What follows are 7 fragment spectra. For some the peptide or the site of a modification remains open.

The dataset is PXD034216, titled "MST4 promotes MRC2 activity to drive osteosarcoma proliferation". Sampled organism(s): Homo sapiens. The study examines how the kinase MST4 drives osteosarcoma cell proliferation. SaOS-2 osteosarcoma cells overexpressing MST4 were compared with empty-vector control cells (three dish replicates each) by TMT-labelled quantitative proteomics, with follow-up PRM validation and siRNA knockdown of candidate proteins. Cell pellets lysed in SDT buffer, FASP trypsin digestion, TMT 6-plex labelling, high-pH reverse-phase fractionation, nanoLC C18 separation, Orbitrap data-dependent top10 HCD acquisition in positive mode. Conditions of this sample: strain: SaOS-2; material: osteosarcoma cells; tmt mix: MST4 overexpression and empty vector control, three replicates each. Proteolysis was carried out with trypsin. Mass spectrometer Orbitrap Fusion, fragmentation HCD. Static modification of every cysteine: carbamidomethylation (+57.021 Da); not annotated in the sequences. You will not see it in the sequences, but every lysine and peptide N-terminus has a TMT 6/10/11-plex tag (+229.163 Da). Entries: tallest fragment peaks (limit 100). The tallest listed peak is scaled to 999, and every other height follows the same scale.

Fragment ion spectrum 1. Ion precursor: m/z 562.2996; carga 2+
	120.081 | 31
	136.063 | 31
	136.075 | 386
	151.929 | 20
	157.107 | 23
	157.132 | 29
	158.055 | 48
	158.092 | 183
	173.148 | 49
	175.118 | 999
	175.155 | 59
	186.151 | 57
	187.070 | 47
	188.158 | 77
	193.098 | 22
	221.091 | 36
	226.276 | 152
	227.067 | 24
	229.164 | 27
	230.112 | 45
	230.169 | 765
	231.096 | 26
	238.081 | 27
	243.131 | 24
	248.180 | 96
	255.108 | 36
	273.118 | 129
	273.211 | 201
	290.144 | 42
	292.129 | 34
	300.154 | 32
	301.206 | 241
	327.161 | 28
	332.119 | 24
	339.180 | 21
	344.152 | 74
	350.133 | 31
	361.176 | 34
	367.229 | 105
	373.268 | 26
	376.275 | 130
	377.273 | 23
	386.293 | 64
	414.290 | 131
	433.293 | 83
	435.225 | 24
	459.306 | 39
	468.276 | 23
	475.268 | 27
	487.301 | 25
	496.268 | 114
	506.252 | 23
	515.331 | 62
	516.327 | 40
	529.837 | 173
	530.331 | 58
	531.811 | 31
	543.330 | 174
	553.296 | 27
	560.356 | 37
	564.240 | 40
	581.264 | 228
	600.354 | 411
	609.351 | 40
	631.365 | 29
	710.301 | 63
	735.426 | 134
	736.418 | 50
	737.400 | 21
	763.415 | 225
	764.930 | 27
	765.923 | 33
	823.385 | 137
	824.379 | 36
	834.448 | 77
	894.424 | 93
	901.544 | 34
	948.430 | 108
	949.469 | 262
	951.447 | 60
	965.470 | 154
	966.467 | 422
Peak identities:
175.12 → y1 +R
290.14 → y2 +D
361.18 → y3 +A
581.26 → y5 +GY
710.30 → y6 +E
823.39 → y7 +L
301.21 → b1 +A
414.29 → b2 +L
543.33 → b3 +E
600.35 → b4 +G
763.42 → b5 +Y
834.45 → b6 +A
949.47 → b7 +D
157.11 → y1-H2O
158.09 → y1-NH3
273.12 → y2-NH3
344.15 → y3-NH3
564.24 → y5-NH3
273.21 → a1
386.29 → a2
515.33 → a3
553.30 → parent-H2O++
187.07 → int(EG)
193.10 → int(GY-CO)
221.09 → int(GY)
243.13 → int(LE)
292.13 → int(GYA)
300.15 → int(LEG)
332.12 → int(EGY-H2O)
350.13 → int(EGY)
136.08 → Imm-Y
230.17 → cleaved tag
Proposed sequence: ALEGYADR (confidence 99%)
Taxon: Homo sapiens

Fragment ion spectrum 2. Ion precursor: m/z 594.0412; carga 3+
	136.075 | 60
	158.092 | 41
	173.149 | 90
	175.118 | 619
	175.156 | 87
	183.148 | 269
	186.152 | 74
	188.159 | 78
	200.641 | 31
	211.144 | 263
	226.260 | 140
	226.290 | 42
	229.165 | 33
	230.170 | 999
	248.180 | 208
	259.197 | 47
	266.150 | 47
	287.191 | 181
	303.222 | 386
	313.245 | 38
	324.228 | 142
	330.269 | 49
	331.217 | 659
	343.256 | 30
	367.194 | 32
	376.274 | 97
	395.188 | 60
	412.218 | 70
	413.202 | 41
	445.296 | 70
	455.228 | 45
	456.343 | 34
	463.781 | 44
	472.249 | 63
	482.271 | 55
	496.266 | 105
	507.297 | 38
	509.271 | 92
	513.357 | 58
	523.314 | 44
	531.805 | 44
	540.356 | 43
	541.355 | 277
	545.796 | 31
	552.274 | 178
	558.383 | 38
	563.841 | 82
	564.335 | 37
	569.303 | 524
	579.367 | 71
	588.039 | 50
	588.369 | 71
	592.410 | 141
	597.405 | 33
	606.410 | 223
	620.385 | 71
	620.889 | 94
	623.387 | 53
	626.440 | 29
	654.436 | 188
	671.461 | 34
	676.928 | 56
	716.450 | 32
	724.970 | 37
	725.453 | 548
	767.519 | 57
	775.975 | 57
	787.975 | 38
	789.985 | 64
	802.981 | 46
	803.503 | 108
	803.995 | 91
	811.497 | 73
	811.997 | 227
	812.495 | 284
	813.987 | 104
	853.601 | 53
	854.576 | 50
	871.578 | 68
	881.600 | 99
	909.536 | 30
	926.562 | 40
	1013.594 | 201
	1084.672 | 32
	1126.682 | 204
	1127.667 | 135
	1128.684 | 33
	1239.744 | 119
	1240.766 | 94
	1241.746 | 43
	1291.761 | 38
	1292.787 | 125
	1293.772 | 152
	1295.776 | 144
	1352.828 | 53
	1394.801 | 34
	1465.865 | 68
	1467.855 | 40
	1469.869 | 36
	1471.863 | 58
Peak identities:
175.12 → y1 +R
472.25 → y4 +PAE
569.30 → y5 +P
926.56 → y6 +K
463.78 → y6++
1013.59 → y7 +S
507.30 → y7++
1126.68 → y8 +L
563.84 → y8++
1239.74 → y9 +I
620.39 → y9++
1352.83 → y10 +I
676.93 → y10++
725.45 → y11++ +P
331.22 → b1 +T
541.36 → b3 +PI
654.44 → b4 +I
767.52 → b5 +L
606.41 → b7++ +SK
803.50 → b11++
158.09 → y1-NH3
455.23 → y4-NH3
552.27 → y5-NH3
909.54 → y6-NH3
716.45 → y11-H2O++
597.41 → b7-H2O++
303.22 → a1
513.36 → a3
626.44 → a4
588.04 → parent-H2O+++
588.37 → parent-NH3+++
183.15 → int(PI-CO)
211.14 → int(PI)
266.15 → int(PPA)
324.23 → int(PII)
395.19 → int(PPAE)
445.30 → int(SK)
558.38 → int(LSK)
671.46 → int(ILSK)
881.60 → int(PIILSK)
230.17 → cleaved tag
620.89 → y9++ isotope
Proposed sequence: TPIILSKPPAER (confidence 99%)
Taxon: Homo sapiens

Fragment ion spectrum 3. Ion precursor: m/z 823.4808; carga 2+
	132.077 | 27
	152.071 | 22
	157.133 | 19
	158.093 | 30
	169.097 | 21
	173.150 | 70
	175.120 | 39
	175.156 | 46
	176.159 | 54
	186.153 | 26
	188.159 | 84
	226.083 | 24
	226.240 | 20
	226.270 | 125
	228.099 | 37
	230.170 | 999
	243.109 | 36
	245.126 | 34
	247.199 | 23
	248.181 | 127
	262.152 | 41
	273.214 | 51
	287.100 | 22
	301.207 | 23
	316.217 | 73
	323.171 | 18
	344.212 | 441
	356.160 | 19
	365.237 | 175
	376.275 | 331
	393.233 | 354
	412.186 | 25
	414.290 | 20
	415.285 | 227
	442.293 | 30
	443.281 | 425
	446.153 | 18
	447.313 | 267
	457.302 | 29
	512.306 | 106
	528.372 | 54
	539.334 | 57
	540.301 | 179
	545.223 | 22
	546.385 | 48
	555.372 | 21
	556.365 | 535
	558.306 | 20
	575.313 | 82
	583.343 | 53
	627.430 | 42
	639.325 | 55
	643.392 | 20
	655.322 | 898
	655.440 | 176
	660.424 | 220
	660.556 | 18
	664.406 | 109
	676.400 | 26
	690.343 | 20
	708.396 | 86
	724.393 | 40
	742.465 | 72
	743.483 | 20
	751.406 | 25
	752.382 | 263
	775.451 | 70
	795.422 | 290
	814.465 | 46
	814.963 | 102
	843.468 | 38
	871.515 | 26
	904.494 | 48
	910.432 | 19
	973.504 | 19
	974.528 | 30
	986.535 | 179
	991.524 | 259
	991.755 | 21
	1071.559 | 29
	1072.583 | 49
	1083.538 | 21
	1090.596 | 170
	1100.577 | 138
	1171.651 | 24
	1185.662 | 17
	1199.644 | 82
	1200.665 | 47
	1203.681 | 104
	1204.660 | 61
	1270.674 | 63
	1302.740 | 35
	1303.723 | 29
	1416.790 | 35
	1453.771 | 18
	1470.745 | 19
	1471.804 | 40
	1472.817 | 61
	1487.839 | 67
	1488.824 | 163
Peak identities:
376.28 → y1 +K
447.31 → y2 +A
546.39 → y3 +V
660.42 → y4 +N
775.45 → y5 +D
904.49 → y6 +E
991.52 → y7 +S
1090.60 → y8 +V
1203.68 → y9 +L
1302.74 → y10 +V
344.21 → b1 +N
443.28 → b2 +V
556.37 → b3 +L
655.44 → b4 +V
742.47 → b5 +S
871.52 → b6 +E
986.54 → b7 +D
1100.58 → b8 +N
1199.64 → b9 +V
1270.67 → b10 +A
643.39 → y4-NH3
1072.58 → y8-H2O
1185.66 → y9-H2O
539.33 → b3-NH3
316.22 → a1
415.29 → a2
528.37 → a3
1171.65 → a9
814.47 → parent-H2O++
814.96 → parent-NH3++
446.15 → int(SEDN)
230.17 → cleaved tag
Proposed sequence: NVLVSEDNVAK (confidence 99%)
Taxon: Homo sapiens

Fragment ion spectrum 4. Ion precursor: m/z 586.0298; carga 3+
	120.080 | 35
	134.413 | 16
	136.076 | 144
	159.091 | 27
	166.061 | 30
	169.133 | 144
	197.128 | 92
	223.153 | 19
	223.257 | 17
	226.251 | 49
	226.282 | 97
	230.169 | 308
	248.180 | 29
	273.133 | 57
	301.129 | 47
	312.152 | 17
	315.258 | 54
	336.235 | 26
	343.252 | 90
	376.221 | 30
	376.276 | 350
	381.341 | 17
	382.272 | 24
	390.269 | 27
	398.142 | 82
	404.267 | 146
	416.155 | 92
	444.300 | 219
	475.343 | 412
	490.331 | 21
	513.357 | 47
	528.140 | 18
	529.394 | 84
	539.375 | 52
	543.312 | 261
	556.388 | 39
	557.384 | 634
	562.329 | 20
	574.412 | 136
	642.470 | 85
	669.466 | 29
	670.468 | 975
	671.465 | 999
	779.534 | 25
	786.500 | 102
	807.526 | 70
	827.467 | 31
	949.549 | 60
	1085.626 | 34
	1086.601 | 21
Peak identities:
376.28 → y1 +K
475.34 → y2 +V
574.41 → y3 +V
671.47 → y4 +P
336.24 → y4++
949.55 → y6 +YD
343.25 → b1 +L
444.30 → b2 +T
557.38 → b3 +L
670.47 → b4 +L
807.53 → b5 +H
404.27 → b5++
1085.63 → b7 +YD
543.31 → b7++
539.38 → b3-H2O
315.26 → a1
529.39 → a3
642.47 → a4
779.53 → a5
169.13 → int(PV-CO)
197.13 → int(PV)
273.13 → int(HY-CO)
301.13 → int(HY)
312.15 → int(DPV)
416.16 → int(HYD)
136.08 → Imm-Y
230.17 → cleaved tag
Proposed sequence: LTLLHYDPVVK (confidence 99%)
Taxon: Homo sapiens

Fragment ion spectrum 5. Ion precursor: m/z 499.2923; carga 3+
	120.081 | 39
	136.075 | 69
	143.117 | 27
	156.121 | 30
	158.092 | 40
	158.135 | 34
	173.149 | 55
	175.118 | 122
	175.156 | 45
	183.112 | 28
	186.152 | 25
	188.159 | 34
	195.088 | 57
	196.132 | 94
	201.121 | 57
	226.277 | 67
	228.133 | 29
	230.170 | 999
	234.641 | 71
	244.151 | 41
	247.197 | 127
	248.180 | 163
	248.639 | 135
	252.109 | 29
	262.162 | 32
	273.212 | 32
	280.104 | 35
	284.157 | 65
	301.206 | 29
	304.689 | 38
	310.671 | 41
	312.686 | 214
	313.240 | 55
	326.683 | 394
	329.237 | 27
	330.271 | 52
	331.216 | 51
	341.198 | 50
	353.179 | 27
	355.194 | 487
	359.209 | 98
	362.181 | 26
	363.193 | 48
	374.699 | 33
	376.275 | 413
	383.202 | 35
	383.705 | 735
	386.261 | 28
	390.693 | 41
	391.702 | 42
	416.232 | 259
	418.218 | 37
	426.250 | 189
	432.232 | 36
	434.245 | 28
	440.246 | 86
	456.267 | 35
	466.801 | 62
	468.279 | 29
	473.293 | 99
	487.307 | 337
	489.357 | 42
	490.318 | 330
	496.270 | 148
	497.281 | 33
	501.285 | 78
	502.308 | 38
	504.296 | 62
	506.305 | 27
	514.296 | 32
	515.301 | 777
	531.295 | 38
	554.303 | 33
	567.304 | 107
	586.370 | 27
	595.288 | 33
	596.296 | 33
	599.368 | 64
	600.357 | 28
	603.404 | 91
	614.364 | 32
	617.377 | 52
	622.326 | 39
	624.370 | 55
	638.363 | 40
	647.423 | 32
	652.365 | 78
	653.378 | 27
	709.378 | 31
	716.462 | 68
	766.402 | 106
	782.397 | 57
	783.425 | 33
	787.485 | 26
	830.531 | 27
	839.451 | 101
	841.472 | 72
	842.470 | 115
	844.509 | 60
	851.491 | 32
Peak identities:
376.28 → y1 +K
652.37 → y3 +M[Oxidation]E
326.68 → y3++
709.38 → y4 +G
355.19 → y4++
490.32 → b2 +FL
787.49 → b5 +PIS
844.51 → b6 +G
487.31 → y2-H2O
120.08 → Imm-F
230.17 → cleaved tag
Proposed sequence: FLPISGM[Oxidation]EK (confidence 55%); or other (confidence 45%)

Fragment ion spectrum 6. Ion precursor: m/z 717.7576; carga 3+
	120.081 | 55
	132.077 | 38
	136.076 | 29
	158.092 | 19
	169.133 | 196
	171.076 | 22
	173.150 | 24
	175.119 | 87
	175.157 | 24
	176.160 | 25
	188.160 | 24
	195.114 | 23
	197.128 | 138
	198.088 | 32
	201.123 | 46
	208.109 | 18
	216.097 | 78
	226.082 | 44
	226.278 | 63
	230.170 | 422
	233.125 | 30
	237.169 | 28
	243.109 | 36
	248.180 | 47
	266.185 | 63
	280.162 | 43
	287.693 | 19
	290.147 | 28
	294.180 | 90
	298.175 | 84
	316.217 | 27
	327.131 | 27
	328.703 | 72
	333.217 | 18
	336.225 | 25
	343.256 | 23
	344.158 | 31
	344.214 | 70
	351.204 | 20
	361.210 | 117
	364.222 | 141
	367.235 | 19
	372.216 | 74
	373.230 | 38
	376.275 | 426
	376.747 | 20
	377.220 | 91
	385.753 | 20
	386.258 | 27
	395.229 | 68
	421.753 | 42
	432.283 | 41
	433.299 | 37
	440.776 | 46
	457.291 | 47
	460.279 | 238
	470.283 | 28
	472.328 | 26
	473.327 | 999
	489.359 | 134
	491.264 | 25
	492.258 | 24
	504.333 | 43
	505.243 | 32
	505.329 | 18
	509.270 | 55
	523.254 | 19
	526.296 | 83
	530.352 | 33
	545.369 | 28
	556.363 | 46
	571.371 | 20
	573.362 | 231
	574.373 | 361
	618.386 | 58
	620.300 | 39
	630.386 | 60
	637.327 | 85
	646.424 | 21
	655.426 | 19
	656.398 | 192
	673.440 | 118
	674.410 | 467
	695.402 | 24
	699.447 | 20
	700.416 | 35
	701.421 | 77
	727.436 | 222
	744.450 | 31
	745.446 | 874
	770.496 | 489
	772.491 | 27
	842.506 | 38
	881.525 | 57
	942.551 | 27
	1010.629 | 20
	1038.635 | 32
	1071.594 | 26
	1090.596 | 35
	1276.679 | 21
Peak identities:
376.28 → y1 +K
473.33 → y2 +P
237.17 → y2++
574.37 → y3 +T
287.69 → y3++
673.44 → y4 +V
770.50 → y5 +P
385.75 → y5++
361.21 → b1 +M
460.28 → b2 +V
573.36 → b3 +I
674.41 → b4 +T
745.45 → b5 +A
842.51 → b6 +P
556.36 → y3-H2O
655.43 → y4-H2O
376.75 → y5-H2O++
881.53 → y6-NH3
440.78 → y6-H2O++
695.40 → y11-NH3++
656.40 → b4-H2O
727.44 → b5-H2O
333.22 → a1
432.28 → a2
545.37 → a3
169.13 → int(PV-CO)
195.11 → int(PP)
197.13 → int(PV)
198.09 → int(TN-H2O)
201.12 → int(VT)
216.10 → int(TN)
243.11 → int(NQ)
294.18 → int(PPV)
298.18 → int(PVT)
344.16 → int(TNQ)
395.23 → int(PPVT)
509.27 → int(PPVTN)
637.33 → int(PPVTNQ)
230.17 → cleaved tag
Proposed sequence: MVITAPPVTNQPVTPK (confidence 99%)
Taxon: Homo sapiens

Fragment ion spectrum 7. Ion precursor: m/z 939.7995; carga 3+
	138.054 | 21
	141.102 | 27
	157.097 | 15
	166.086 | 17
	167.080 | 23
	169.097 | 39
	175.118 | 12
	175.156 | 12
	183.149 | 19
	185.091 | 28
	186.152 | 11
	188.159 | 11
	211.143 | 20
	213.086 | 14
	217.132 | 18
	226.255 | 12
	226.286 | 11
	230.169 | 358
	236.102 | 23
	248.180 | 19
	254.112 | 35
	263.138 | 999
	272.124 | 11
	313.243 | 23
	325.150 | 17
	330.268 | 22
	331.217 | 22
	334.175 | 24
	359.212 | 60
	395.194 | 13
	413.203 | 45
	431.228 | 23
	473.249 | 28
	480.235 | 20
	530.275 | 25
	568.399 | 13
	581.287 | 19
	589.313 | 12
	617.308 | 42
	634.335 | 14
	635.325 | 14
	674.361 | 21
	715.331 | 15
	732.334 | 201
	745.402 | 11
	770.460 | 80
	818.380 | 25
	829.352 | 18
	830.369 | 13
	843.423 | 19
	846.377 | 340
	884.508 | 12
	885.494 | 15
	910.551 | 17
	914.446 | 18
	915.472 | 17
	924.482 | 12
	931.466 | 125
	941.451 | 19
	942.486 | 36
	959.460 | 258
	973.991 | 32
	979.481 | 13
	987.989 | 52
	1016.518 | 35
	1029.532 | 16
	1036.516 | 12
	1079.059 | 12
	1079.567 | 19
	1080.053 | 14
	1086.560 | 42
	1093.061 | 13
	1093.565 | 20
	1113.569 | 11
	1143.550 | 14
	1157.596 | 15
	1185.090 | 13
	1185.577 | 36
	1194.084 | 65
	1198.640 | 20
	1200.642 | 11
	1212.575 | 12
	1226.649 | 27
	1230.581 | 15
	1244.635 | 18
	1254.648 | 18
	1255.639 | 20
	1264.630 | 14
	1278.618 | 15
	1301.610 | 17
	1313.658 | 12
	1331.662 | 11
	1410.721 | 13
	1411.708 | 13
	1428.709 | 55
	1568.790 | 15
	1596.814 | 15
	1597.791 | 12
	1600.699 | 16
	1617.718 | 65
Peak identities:
166.09 → y1 +F
263.14 → y2 +P
334.18 → y3 +A
431.23 → y4 +P
843.42 → y8
359.21 → b1 +E
530.28 → b3 +NG
617.31 → b4 +S
732.33 → b5 +D
846.38 → b6 +N
959.46 → b7 +L
1143.55 → b9 +PS
1230.58 → b10 +S
1301.61 → b11 +A
1617.72 → b15
987.99 → b16++ +K
1036.52 → b17++ +P
1093.06 → b18++ +L
1194.08 → b20++ +SD
829.35 → b6-NH3
941.45 → b7-H2O
1212.58 → b10-H2O
1600.70 → b15-NH3
979.48 → b16-NH3++
1185.09 → b20-H2O++
1185.58 → b20-NH3++
331.22 → a1
589.31 → a4
818.38 → a6
931.47 → a7
141.10 → int(PA-CO)
157.10 → int(PS-CO)
167.08 → int(PS-H2O)
169.10 → int(PA)
183.15 → int(LP-CO)
185.09 → int(PS)
211.14 → int(LP)
213.09 → int(DP)
254.11 → int(PSS-H2O)
272.12 → int(PSS)
413.20 → int(PLSD)
568.40 → int(KPL)
581.29 → int(PLSDPA)
230.17 → cleaved tag
1093.57 → b18++ isotope
Proposed sequence: ENGSDNLPSSAGSGDKPLSDPAPF (confidence 99%)
Taxon: Homo sapiens